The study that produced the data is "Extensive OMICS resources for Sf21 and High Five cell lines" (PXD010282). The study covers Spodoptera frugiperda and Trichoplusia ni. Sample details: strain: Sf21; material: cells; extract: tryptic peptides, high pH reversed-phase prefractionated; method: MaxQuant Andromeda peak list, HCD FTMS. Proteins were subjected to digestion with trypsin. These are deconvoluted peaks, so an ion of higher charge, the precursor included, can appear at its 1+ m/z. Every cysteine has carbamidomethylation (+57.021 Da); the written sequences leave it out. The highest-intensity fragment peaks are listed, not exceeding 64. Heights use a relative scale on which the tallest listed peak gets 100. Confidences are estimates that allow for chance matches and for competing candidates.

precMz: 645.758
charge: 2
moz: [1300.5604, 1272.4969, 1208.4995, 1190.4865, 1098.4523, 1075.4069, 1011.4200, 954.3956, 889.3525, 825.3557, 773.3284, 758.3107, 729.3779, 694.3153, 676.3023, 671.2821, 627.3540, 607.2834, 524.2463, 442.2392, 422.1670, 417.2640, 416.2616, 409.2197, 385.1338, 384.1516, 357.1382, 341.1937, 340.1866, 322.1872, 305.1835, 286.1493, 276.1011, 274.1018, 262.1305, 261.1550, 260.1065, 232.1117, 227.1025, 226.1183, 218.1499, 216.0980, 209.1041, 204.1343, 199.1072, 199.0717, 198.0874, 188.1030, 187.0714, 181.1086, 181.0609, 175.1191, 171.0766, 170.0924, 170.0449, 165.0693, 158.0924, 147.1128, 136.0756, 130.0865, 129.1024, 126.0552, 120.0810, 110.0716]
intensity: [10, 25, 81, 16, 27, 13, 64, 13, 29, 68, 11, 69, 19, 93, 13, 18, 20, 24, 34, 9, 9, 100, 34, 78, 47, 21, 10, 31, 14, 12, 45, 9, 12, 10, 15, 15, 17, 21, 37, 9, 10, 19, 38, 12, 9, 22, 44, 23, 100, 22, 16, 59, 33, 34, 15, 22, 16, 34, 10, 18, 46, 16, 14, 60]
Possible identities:
  QSGEMSM(+15.99)DSFR, probability 99%
Mods: oxidation on M7
Bonds covered: 8 of 10
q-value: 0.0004
Species: Spodoptera frugiperda
Order taken from the database: Q1-S2, G3-E4
Explained peaks: imm F = 120.0810 | y1-NH3 = 158.0924 | y1 = 175.1191 | a2 = 188.1030 | b2-H2O = 198.0874 | b2-NH3 = 199.0717 | b2 = 216.0980 | SGE internal = 274.1018 | y2 = 322.1872 | b4-H2O = 384.1516 | b4-NH3 = 385.1338 | y3 = 409.2197 | y4 = 524.2463 | y5-CH4SO = 607.2834 | y5 = 671.2821 | y6-CH4SO = 694.3153 | y6 = 758.3107 | y7-CH4SO = 825.3557 | y7 = 889.3525 | y8-CH4SO = 954.3956 | y9-CH4SO = 1011.4200 | y10-CH4SO = 1098.4523